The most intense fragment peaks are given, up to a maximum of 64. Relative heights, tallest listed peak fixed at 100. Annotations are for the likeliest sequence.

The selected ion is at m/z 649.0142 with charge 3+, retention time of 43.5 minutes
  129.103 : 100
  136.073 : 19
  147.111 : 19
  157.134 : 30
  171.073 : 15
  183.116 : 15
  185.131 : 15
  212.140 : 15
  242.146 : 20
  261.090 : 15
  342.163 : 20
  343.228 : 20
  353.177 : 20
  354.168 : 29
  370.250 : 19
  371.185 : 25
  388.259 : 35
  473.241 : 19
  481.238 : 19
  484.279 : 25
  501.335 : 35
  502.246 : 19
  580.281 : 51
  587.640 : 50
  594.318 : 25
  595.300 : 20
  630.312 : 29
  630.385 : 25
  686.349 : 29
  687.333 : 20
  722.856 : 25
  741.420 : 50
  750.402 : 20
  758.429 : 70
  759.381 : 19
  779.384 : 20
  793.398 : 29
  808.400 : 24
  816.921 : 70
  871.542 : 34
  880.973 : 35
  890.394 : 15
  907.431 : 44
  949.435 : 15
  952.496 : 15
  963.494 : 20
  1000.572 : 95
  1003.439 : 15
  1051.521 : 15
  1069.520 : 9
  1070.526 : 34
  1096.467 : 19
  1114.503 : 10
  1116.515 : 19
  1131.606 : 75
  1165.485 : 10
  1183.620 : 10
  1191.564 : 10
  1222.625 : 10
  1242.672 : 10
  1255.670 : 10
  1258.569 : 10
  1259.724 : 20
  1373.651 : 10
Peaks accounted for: 147.111: y1; 388.259: y3; 501.335: y4; 630.385: y5; 758.429: y6; 871.542: y7; 1000.572: y8; 1131.606: y9; 1259.724: y10; 816.921: y13^2+; 880.973: y14^2+; 587.640: y14^3+; 185.131: b2; 686.349: b6; 473.241: b8^2+; 722.856: b12^2+; 779.384: b13^2+; 129.103: y1-H2O; 741.420: y6-NH3; 1242.672: y10-NH3; 750.402: y12-H2O^2+; 808.400: y13-NH3^2+; 157.134: a2; 261.090: int ME; 484.279: int LQEI
Candidate peptides: {"ALKDEEKMELQEIQLK": "more likely than not", "ALKDEEKMEIQEIQLK": "less likely"}
Observed mass: 1944.021 Da

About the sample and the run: Organism of origin: Cyprinus carpio. Sample details: material: skin mucus; treatment: Ichthyophthirius multifiliis exposure by cohabitation; time: 9 days post-exposure; group: exposed 9 days. The peptides come from proteins digested with trypsin. The experiment used TripleTOF 5600 as its mass spectrometer.